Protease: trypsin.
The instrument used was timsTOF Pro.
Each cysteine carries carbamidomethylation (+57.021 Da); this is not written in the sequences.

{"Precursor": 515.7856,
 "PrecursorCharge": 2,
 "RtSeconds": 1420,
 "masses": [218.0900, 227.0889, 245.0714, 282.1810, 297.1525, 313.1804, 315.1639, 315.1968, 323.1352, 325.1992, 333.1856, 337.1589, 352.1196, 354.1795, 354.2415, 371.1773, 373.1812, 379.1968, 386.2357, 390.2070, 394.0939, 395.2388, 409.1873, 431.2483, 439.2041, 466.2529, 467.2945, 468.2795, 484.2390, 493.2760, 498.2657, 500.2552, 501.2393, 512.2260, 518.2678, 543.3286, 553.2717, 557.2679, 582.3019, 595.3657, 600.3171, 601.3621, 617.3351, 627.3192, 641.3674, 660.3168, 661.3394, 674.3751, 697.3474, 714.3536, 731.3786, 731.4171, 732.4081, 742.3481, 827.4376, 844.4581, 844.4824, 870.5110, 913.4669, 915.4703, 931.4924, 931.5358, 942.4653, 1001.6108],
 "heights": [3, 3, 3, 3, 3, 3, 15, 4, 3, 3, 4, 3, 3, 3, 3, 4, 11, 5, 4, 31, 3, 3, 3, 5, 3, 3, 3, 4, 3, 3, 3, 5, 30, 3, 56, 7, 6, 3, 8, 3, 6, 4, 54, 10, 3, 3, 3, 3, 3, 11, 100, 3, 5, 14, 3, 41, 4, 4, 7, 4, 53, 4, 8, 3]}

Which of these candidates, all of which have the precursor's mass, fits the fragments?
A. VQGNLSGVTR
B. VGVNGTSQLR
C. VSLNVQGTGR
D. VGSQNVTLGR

Result: C, VSLNVQGTGR. Totals of matched b and y ions: 2 for A, 2 for B, 9 for C and 2 for D.

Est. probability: 0.99
Assignments: 282.18 b3-H2O, 297.15 int. SLN-H2O, 315.16 int. SLN, 333.19 y3, 373.18 y4-NH3, 390.21 y4, 466.25 y9++, 500.26 y5-H2O, 501.24 y5-NH3, 518.27 y5, 600.32 y6-NH3, 617.34 y6, 641.37 b6, 714.35 y7-NH3, 731.38 y7, 827.44 y8-NH3, 844.46 y8, 913.47 y9-H2O, 931.49 y9